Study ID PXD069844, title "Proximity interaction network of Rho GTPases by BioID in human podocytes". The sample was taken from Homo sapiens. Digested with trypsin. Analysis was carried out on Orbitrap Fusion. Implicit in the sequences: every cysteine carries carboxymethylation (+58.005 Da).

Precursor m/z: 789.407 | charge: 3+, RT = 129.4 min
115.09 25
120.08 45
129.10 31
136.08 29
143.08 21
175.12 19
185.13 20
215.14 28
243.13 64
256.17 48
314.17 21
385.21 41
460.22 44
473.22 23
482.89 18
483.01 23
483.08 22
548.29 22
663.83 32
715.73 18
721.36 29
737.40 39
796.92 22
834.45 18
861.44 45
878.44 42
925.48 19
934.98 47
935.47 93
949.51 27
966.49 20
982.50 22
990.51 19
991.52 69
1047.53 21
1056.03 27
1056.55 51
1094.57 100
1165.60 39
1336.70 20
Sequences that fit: {"AALELFEQEGLAPYLSRW[Oxidation]EK": 0.70, "something else": 0.30}
Fragment ions: y8+ = 1094.57, y15++ isotope = 935.47, y16++ = 991.52, internal LE = 243.13, b3+ = 256.17, y15++ = 934.98, Imm-F = 120.08, y14++ = 861.44, y3-H2O+ = 460.22, b4+ = 385.21, y9+ = 1165.60, y1-H2O+ = 129.10, y5+ = 721.36, Imm-Y = 136.08, internal LE-CO = 215.14, y17++ = 1056.03, a2+ = 115.09, y13++ = 796.92, y16-H2O++ = 982.50, b2+ = 143.08, internal ALE = 314.17, internal AL = 185.13, y6+ = 834.45